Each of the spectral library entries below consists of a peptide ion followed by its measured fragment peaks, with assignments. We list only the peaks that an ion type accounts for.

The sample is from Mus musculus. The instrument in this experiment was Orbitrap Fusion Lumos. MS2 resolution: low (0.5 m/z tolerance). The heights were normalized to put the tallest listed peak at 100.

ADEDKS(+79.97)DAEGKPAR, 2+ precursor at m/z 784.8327
159.03 [14] = a2, 175.11 [51] = y1, 187.03 [28] = b2, 288.15 [12] = a3, 343.23 [59] = y3, 431.13 [14] = b4,
471.27 [14] = y4, 510.32 [12] = y5-18, 528.29 [53] = y5, 529.34 [18] = y5 13C, 559.16 [19] = b5, 657.32 [25] = y6,
710.39 [13] = y7-18, 728.42 [56] = y7, 729.59 [24] = y7 13C, 735.92 [45] = precursor-98(2+), 843.52 [51] = y8, 844.39 [17] = y8 13C,
912.47 [100] = y9-98, 913.49 [30] = y9-98 13C, 1040.67 [14] = y10-98
Confidence: firm, 99%